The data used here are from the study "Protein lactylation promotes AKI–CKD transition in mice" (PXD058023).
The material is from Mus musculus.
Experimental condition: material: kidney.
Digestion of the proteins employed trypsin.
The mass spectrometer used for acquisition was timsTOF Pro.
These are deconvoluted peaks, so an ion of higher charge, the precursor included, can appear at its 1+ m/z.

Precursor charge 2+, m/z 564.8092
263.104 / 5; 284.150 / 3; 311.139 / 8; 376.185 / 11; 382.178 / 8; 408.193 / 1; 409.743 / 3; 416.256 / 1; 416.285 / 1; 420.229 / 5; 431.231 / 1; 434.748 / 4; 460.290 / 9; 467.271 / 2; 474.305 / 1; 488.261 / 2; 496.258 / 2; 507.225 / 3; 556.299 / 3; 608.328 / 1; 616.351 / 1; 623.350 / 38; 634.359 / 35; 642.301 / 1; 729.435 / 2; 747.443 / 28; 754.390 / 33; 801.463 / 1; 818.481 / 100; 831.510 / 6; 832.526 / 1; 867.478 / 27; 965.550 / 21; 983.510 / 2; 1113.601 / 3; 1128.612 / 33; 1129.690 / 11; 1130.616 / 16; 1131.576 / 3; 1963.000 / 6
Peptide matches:
1) YFAIK[hydroxyisobutyryl]C[Carbamidomethyl]LK, probability 0.90
Modifications: hydroxyisobutyrylation on K5 and carbamidomethylation on C6
Error: -0.9 ppm
Matched intensity: 55%
Bonds covered: 5 of 7
Source protein: Protein kinase C delta type (Prkcd, P28867)
Residues: 372-379
Taxon: Mus musculus
Annotation: 818.481 [y6] | 634.359 [y4] | 1128.612 [precursor] | 747.443 [y5] | 965.550 [y7] | 311.139 [b2] | 382.178 [b3] | 420.229 [y3] | 556.299 [precursor-NH3(2+)] | 409.743 [y6(2+)] | 616.351 [y4-H2O]